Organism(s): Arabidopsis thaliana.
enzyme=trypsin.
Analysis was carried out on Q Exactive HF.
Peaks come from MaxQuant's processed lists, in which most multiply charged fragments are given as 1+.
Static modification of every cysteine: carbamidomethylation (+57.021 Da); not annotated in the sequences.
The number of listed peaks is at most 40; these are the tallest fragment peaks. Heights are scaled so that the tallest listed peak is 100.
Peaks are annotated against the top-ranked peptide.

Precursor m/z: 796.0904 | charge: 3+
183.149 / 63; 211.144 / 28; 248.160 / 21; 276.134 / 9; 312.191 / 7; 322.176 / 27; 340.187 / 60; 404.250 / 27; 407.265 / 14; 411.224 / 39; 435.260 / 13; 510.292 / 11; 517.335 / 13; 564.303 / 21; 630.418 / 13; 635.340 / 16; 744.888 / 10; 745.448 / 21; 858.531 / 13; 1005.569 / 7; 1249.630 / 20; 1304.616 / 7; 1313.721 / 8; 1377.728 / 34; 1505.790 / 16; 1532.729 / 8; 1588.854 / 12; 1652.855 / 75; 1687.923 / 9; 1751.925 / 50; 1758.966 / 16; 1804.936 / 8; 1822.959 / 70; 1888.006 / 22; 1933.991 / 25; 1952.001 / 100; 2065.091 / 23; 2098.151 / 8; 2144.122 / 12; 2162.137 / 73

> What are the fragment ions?
248.160 [y(2) +TK], 404.250 [y(4) +GV], 517.335 [y(5) +I], 630.418 [y(6) +I], 745.448 [y(7) +D], 858.531 [y(8) +I], 1005.569 [y(9) +M(+15.99)], 1249.630 [y(11) +DE], 1377.728 [y(12) +K], 1505.790 [y(13) +Q], 1652.855 [y(14) +F], 1751.925 [y(15) +V], 1822.959 [y(16) +A], 1952.001 [y(17) +E], 2065.091 [y(18) +I], 2162.137 [y(19) +P], 322.176 [b(3) +(-17.03)-QIP], 435.260 [b(4) +I], 564.303 [b(5) +E], 635.340 [b(6) +A], 744.888 [y(13)-NH3^2], 1588.854 [y(14)-CH4SO], 1687.923 [y(15)-CH4SO], 1758.966 [y(16)-CH4SO], 1804.936 [y(16)-H2O], 1888.006 [y(17)-CH4SO], 1933.991 [y(17)-H2O], 2098.151 [y(19)-CH4SO], 2144.122 [y(19)-H2O], 407.265 [a(4)], 183.149 [IP-CO internal], 211.144 [IP internal], 276.134 [FQ internal], 340.187 [PIE internal], 411.224 [PIEA internal], 510.292 [PIEAV internal]

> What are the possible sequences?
{"(-17.03)-QIPIEAVFQKDEM(+15.99)IDIIGVTK": "99%"}

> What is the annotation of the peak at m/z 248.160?
The annotation at m/z 248.160 is y(2), which stands for the last 2 residues (TK), charge 1+.

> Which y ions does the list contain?
y2, y4, y5, y6, y7, y8, y9, y11, y12, y13, y14, y15, y16, y17, y18 and y19.

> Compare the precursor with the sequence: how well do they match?
The calculated m/z equals 796.0907; accordingly, the error equals -0.3 ppm.